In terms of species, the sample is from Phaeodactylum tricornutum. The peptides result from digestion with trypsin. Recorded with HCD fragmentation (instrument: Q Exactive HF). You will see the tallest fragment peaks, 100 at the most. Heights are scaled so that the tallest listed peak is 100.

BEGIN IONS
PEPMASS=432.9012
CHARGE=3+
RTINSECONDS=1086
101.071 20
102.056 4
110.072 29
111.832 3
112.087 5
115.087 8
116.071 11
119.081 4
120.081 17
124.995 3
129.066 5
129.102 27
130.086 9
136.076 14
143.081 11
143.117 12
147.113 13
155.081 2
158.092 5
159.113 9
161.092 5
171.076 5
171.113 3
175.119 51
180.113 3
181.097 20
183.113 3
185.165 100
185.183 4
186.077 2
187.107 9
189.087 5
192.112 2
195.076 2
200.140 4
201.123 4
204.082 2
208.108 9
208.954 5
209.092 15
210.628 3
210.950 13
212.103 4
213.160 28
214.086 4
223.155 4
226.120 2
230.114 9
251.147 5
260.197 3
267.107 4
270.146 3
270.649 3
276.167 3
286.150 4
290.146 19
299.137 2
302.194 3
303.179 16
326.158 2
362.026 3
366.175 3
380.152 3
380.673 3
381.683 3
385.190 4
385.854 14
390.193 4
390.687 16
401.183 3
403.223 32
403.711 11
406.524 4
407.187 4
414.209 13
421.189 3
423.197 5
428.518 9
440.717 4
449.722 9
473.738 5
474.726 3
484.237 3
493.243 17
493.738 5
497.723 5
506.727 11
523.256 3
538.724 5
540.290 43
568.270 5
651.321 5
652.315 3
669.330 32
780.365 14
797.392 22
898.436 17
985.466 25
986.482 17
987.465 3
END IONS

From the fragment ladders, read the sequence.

Taking the precursor at m/z 432.9012 with its charge of 3+, we get a neutral mass of 1295.682 Da.

y ladder from the C-terminus, baseline water + proton = 19.018:
y1 175.119: +156.101 = R
y2 290.146: +115.027 = D
y3 403.223: +113.077 = L/I
y4 540.290: +137.067 = H
y5 669.330: +129.040 = E
y6 797.392: +128.062 = Q
y7 898.436: +101.044 = T
y8 985.466: +87.030 = S
From the last y ion to the whole peptide (MH+): 311.22 = a gap, not read here

So far the sequence reads (311.22 Da)STQEHLDR, with masses in place of the unread parts. L stands for leucine or isoleucine, which have the same mass.

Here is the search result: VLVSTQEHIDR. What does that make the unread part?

VLV accounts for the 311.22 gap (calc. 311.221).
The peptide's calculated mass is 1295.683 Da.

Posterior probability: 0.99
Peak identities: 101.071 Imm-Q; 102.056 Imm-E; 110.072 Imm-H; 112.087 Imm-R-NH3; 158.092 y1-NH3; 159.113 int VS-CO; 161.092 int ST-CO; 171.076 int ST-H2O; 175.119 y1; 185.165 a2; 187.107 int VS; 189.087 int ST; 212.103 int TQ-H2O; 213.160 b2; 230.114 int TQ; 267.107 int EH; 270.649 y4(2+); 290.146 y2; 326.158 y5-H2O(2+); 366.175 int HID; 390.193 y6-H2O(2+); 390.687 y6-NH3(2+); 403.223 y3; 440.717 y7-H2O(2+); 449.722 y7(2+); 484.237 y8-H2O(2+); 493.243 y8(2+); 523.256 y4-NH3; 540.290 y4; 651.321 y5-H2O; 669.330 y5; 780.365 y6-NH3; 797.392 y6; 898.436 y7; 985.466 y8